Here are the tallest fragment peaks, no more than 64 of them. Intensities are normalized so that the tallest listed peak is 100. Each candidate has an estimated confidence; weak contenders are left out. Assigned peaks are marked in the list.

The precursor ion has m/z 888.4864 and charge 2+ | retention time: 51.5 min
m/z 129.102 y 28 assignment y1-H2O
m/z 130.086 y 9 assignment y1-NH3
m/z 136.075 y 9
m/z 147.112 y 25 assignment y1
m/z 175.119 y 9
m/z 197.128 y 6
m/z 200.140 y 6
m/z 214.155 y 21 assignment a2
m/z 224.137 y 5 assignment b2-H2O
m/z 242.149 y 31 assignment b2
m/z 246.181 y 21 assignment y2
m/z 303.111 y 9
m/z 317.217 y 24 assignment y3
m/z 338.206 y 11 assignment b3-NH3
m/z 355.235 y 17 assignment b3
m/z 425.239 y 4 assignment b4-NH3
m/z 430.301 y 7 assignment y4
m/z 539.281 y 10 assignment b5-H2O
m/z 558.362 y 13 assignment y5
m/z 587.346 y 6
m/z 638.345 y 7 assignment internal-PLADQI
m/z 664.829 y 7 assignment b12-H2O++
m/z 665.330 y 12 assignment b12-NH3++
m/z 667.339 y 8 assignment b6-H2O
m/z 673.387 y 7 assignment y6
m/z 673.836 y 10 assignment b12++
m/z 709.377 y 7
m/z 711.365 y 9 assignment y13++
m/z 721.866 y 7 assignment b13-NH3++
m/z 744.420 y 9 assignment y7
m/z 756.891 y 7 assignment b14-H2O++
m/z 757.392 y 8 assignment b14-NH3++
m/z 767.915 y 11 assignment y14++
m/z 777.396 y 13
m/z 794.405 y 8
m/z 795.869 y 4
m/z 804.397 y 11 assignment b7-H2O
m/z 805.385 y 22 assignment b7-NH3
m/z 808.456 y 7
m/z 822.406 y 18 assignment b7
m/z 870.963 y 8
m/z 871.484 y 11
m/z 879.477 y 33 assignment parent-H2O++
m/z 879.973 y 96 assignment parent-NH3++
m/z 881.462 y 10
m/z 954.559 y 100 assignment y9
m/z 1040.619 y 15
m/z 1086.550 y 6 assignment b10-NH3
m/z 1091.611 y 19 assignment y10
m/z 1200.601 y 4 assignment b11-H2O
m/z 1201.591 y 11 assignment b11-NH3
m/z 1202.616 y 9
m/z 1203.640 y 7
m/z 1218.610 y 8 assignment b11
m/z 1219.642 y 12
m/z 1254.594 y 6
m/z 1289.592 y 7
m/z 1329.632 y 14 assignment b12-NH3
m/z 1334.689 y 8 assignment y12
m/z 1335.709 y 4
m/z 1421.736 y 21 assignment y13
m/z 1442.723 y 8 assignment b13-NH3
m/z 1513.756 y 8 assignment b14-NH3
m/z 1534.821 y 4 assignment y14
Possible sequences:
1. QLISDQHPLADQIAVK: 99%
PTMs: none
Formula: C78H130N22O25
Monoisotopic mass: 1774.9577 Da
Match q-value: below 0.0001

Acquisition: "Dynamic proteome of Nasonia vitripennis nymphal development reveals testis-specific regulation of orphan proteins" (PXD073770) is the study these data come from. The material is from Nasonia vitripennis. Peptides were produced with trypsin as the protease. Instrument = Q Exactive HF.